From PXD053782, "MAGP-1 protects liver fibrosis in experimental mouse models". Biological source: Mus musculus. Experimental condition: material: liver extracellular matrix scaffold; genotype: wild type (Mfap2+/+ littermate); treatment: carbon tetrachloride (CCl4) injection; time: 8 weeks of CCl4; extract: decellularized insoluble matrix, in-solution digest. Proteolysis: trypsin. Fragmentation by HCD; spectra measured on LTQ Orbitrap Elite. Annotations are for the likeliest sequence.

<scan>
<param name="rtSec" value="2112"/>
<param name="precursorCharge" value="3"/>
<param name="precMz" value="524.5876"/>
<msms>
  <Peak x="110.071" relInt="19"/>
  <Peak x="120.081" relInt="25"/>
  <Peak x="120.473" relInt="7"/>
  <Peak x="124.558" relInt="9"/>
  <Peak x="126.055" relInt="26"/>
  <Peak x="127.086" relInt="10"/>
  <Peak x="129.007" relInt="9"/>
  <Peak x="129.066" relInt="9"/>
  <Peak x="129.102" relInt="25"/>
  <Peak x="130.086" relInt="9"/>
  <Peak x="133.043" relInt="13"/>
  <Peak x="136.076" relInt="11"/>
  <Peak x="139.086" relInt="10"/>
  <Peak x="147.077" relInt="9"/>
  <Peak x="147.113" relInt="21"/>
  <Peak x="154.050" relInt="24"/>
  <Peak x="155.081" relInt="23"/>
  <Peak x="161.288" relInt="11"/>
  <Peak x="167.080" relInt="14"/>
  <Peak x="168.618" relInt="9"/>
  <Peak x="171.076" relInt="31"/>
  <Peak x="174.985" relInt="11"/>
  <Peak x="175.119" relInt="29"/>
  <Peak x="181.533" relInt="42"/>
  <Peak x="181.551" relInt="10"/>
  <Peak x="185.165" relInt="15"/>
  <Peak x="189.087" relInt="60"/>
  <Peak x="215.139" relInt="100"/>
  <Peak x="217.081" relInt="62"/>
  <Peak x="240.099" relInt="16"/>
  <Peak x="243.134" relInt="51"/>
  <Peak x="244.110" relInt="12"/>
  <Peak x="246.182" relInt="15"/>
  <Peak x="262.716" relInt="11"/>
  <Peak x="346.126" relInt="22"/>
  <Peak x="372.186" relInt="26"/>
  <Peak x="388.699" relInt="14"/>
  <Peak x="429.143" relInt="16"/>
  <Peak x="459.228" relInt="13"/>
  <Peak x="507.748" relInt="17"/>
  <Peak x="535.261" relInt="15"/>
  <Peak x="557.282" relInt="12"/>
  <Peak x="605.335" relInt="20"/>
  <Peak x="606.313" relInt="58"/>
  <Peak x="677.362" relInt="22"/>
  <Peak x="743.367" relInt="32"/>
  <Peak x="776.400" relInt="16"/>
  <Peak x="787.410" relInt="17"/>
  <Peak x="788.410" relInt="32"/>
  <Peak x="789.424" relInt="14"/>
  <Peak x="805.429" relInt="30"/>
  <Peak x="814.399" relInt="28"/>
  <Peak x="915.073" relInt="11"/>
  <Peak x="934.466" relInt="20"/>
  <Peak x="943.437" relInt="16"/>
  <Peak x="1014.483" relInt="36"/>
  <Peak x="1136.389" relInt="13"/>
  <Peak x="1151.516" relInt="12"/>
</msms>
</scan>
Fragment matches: {"y1": 175.119, "y4": 535.261, "y5": 606.313, "y6": 743.367, "y6^2+": 372.186, "y7": 814.399, "y8": 943.437, "y9": 1014.483, "y9^2+": 507.748, "y10^2+": 557.282, "b2": 217.081, "b3": 346.126, "a2": 189.087, "immonium H": 110.071, "immonium C(cam)": 133.043}
Best match: SEELVAEAHALC[Carbamidomethyl]SR (0.99)
Modified residues: carbamidomethylation on C12; Calculated monoisotopic mass: 1570.7410 Da; Precursor mass error: +0.0 ppm; Matched intensity: 35%; Cleavages seen: 10 of 13; Observed mass: 1570.741 Da; Order taken from the database: S1-E2, L11-S13